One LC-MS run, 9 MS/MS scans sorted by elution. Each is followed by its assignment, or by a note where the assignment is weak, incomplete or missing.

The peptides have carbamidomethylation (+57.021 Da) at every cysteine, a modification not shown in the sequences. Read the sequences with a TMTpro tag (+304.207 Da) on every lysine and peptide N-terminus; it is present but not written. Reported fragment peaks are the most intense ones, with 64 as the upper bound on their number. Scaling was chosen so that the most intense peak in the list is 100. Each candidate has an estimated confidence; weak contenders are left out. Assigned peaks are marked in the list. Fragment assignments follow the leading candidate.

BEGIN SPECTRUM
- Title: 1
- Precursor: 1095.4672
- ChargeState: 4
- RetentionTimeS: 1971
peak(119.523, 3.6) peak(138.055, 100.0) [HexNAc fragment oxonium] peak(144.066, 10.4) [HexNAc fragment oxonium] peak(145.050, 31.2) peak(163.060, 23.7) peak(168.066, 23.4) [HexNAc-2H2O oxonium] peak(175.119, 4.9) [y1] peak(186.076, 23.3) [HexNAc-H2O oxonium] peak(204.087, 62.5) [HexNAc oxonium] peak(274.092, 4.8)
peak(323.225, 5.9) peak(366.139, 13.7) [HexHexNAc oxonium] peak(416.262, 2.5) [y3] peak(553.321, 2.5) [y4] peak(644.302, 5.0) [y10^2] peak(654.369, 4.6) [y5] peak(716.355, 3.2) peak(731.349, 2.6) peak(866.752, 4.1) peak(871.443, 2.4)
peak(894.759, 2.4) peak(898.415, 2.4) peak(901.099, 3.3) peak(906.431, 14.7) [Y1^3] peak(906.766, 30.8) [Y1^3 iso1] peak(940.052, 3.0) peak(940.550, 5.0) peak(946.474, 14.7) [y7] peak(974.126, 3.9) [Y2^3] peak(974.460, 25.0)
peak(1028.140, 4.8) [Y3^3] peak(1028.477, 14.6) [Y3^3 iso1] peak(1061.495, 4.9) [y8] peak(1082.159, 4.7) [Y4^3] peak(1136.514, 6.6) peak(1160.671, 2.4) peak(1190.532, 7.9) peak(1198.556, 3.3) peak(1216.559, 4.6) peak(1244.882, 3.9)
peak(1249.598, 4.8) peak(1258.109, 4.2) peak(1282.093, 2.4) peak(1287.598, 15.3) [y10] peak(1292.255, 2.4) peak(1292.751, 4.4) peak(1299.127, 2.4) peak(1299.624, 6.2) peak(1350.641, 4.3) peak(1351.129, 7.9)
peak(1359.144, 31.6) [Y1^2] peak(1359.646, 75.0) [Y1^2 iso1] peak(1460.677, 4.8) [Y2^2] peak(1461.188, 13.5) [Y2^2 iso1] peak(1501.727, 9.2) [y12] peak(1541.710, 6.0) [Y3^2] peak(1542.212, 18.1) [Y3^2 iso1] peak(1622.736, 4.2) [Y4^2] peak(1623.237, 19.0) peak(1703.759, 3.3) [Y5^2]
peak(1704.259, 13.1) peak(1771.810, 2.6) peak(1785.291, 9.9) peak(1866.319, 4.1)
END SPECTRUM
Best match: YRCNDTIPEDYETHQLR plus an N-glycan near 1865 Da; its composition is open 0.90
Neutral mass: 4377.840 Da

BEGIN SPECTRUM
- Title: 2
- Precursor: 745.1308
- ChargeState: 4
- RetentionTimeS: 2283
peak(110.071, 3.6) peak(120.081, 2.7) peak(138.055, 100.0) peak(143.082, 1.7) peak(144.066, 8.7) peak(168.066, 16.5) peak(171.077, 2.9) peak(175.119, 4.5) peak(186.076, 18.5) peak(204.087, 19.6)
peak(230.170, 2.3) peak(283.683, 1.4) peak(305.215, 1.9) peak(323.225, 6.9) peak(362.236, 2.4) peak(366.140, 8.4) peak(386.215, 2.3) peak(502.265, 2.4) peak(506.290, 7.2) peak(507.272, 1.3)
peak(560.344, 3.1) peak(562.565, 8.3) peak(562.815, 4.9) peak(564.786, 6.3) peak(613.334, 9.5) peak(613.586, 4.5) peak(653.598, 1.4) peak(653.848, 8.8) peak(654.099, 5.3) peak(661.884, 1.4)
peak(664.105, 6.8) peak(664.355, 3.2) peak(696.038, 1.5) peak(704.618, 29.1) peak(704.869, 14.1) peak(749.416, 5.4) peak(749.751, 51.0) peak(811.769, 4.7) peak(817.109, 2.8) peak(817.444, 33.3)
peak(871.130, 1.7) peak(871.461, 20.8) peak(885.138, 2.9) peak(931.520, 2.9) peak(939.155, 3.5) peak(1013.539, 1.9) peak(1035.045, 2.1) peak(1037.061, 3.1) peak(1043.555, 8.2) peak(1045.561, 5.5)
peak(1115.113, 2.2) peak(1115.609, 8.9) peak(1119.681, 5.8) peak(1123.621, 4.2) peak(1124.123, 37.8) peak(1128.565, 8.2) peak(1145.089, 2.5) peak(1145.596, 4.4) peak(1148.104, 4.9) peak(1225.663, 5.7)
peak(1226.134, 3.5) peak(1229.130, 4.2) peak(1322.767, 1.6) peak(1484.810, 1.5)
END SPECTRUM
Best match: none found
Neutral mass: 2976.494 Da

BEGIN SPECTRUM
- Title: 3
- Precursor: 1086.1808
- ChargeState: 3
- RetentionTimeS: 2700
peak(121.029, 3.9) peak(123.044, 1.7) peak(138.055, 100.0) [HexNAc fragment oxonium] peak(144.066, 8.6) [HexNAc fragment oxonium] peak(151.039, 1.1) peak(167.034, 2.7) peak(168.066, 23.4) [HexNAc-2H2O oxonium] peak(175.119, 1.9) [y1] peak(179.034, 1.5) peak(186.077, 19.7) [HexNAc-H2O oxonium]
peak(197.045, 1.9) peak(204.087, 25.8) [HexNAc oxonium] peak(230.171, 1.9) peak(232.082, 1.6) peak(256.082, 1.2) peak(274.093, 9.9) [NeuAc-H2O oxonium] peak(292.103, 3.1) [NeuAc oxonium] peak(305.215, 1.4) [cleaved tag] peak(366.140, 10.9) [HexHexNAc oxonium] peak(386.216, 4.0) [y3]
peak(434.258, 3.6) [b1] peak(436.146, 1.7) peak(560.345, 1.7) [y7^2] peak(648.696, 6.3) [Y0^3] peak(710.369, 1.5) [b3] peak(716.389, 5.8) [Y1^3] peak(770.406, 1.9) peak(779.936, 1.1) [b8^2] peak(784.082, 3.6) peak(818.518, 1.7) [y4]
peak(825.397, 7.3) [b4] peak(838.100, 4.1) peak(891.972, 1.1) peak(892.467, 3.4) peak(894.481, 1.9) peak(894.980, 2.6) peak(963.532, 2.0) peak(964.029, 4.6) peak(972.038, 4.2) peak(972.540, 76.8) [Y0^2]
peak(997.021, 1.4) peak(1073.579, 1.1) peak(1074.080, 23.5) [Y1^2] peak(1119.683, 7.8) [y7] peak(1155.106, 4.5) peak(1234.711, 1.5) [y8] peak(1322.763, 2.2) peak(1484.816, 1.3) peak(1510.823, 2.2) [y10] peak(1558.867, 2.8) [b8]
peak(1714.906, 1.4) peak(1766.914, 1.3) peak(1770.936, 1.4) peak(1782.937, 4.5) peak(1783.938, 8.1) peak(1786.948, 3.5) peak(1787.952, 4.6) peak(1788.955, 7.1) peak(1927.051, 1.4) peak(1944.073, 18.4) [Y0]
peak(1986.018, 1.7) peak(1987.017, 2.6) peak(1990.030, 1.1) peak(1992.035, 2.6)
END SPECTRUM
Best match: EFEDSTLKPNR + O-linked sugar of composition HexNAc2Hex2NeuAc2 (+1312.455 Da) (site open) 0.90
Neutral mass: 3255.521 Da

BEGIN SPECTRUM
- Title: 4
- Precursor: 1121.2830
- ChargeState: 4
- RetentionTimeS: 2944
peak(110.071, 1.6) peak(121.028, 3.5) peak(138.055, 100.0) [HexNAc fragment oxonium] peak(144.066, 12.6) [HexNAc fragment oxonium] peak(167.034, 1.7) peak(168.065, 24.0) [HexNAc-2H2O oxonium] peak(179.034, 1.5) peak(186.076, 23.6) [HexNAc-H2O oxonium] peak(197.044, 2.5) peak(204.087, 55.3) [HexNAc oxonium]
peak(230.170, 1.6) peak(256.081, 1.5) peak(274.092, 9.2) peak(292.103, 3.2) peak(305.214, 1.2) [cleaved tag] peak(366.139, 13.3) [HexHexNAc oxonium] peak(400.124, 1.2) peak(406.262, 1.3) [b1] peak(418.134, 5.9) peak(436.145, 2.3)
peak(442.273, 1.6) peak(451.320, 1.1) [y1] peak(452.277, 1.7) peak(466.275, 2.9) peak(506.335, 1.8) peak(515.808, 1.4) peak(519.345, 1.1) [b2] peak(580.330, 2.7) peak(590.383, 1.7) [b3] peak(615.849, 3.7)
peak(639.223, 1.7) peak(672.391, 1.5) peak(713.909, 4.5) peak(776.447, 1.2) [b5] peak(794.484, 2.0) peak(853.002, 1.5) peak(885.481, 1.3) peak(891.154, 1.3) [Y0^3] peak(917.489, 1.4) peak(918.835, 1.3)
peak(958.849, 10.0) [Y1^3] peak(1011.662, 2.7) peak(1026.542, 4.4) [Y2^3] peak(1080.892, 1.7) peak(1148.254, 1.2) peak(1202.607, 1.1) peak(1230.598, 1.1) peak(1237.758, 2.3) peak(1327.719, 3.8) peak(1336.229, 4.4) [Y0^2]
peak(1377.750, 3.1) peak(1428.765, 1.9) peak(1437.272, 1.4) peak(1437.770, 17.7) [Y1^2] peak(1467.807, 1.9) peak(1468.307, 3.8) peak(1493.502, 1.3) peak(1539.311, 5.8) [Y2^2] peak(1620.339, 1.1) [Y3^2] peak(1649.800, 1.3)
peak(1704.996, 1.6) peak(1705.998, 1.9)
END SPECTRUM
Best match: TLAGENQTAFEIEELNRK with an N-glycan of about 1810 Da, composition not settled, taking the precursor as the M+1 isotope peak 0.90
Neutral mass: 4481.103 Da

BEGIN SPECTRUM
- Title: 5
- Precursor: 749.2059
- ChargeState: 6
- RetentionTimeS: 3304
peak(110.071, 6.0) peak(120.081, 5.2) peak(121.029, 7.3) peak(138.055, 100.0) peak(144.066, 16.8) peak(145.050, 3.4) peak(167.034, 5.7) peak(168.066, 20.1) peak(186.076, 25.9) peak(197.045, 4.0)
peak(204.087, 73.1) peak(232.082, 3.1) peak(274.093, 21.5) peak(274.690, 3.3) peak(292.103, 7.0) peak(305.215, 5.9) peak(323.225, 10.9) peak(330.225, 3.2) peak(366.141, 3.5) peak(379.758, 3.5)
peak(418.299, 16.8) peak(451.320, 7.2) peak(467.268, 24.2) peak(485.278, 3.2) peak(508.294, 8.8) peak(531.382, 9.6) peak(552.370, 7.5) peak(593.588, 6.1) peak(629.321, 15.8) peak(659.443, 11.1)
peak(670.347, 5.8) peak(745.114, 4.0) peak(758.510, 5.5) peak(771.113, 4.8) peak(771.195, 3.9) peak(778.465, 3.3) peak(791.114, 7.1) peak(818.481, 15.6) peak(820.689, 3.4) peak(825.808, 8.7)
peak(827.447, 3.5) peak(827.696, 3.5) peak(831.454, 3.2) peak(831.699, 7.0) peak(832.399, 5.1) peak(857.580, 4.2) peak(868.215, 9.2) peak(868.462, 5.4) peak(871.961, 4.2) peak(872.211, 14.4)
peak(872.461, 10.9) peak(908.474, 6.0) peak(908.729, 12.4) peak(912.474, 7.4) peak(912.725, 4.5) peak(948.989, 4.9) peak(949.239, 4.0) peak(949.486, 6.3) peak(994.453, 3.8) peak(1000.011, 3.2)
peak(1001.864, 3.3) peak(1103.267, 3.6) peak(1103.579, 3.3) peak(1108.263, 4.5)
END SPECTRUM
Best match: unidentified
Neutral mass: 4489.192 Da

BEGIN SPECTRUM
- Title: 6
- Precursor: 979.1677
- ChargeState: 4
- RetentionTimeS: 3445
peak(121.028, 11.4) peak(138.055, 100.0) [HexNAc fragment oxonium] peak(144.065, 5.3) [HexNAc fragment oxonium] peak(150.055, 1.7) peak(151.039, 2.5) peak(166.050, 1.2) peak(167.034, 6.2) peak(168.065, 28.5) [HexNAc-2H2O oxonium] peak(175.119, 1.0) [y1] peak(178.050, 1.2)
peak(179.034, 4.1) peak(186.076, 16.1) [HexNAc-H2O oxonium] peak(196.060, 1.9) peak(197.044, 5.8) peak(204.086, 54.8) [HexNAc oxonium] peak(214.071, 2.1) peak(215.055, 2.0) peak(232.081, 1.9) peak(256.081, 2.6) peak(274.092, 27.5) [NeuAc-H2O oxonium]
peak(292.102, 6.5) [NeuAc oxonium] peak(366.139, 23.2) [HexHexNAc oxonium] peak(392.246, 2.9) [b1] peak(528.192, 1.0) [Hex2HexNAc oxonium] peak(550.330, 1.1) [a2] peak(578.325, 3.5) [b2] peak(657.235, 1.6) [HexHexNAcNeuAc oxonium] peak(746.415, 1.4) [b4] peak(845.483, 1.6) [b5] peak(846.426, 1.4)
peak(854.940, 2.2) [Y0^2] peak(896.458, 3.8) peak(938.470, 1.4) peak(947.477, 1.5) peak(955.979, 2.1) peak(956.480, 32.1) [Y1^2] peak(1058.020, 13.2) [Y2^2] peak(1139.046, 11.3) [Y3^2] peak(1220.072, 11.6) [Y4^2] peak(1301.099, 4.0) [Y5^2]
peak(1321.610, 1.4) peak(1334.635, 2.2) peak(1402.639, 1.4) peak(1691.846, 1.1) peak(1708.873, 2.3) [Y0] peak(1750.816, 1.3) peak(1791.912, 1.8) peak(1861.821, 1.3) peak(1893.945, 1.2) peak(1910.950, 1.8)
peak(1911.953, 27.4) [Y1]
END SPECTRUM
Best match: SWPAVGN[Glycan:HexNAc4Hex5NeuAc2]CSSALR 0.90
Modified residues: an N-glycan of composition HexNAc4Hex5NeuAc2 on N7; Chemical formula: C151[13C]7H254N26[15N]2O83S; Cleavages seen: 5 of 12; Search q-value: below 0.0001; Neutral mass: 3912.642 Da

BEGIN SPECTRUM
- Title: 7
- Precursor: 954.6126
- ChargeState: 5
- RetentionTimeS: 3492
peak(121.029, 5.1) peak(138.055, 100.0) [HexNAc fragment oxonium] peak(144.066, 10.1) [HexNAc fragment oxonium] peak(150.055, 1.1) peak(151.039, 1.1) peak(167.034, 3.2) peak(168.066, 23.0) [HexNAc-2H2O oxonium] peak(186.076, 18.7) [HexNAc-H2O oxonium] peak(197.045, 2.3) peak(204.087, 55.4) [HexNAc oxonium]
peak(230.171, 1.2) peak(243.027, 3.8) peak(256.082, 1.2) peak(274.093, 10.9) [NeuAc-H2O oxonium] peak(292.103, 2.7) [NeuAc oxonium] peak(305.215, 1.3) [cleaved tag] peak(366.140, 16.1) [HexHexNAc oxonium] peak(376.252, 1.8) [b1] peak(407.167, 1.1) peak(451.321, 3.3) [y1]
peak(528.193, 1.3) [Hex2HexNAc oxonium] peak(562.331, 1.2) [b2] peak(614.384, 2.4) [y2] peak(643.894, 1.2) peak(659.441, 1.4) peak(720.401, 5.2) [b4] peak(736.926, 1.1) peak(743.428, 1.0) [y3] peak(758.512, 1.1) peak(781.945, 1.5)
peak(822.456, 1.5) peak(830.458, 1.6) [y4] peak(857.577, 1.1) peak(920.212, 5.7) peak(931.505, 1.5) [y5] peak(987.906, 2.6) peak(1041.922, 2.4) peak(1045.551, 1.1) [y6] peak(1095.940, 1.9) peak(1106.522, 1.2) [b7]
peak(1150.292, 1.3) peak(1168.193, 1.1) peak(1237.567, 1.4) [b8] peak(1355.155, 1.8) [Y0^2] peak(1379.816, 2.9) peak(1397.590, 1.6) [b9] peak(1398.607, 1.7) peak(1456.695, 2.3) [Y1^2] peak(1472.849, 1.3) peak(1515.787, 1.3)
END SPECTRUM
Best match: AWGTPCEMCPAVNTSEYK with an N-glycan of about 2060 Da, composition not settled 0.90
Neutral mass: 4768.027 Da

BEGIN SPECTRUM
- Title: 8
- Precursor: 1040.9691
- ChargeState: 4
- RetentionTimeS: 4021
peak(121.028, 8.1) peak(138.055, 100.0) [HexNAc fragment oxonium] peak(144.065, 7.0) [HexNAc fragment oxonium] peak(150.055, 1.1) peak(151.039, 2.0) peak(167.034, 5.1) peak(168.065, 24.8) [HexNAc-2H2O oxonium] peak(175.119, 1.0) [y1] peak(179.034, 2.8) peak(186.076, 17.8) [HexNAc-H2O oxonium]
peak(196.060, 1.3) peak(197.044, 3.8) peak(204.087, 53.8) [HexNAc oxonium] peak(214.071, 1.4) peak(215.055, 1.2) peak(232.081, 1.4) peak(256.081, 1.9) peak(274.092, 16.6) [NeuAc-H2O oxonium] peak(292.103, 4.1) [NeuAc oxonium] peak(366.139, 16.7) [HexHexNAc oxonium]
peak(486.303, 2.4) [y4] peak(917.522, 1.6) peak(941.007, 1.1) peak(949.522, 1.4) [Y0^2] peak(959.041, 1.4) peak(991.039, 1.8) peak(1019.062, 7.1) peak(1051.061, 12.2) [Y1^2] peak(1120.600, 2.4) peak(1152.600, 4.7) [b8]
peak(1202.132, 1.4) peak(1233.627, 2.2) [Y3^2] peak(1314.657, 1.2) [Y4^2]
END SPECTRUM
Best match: M[Oxidation]IENGSLSFLPTLR, glycosylated (about 2263 Da of glycan, composition uncertain) 0.90
Neutral mass: 4159.847 Da

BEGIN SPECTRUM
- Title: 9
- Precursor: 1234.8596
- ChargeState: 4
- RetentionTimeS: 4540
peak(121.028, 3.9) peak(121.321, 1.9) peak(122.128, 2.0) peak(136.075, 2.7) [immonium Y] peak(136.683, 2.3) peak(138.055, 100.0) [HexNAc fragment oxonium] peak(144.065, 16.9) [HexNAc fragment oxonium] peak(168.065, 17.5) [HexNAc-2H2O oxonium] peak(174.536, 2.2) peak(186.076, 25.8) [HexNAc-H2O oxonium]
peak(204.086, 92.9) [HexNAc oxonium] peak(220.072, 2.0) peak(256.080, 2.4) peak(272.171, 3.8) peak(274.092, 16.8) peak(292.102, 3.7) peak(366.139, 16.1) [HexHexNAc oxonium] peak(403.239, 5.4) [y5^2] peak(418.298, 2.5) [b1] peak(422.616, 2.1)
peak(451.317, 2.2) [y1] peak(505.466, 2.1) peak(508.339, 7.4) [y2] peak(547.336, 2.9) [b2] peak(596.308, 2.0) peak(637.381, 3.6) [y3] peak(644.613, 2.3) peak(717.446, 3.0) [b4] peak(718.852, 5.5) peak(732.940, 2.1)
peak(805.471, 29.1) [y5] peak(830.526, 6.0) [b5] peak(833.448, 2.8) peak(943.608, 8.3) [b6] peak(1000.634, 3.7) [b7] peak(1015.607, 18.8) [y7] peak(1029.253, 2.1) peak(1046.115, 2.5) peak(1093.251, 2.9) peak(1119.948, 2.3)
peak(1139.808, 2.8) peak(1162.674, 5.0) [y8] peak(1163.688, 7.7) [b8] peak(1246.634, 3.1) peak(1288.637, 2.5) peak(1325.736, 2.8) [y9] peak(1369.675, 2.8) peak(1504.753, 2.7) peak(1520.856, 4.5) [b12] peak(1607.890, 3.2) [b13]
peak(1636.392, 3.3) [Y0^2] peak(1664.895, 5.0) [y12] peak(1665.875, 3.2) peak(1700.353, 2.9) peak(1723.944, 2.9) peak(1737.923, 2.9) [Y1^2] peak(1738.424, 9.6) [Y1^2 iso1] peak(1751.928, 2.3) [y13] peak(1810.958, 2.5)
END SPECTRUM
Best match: LEGLLLGYGSNVSPNQYFPLPAEGK plus an N-glycan near 1664 Da; its composition is open, taking the precursor as the M+1 isotope peak 0.90
Neutral mass: 4935.409 Da

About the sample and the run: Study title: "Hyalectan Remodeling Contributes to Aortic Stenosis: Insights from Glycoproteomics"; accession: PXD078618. The sample analysed here came from Homo sapiens. Sample details: material: aortic valve leaflet; extract: guanidine HCl extract, glycopeptide enriched (HILIC-Z); multiplexed groups: control valve, noncalcified and calcified regions of diseased valve, pooled reference. Protease for the digest: trypsin. The spectra come from Orbitrap Ascend, and fragmentation was by HCD.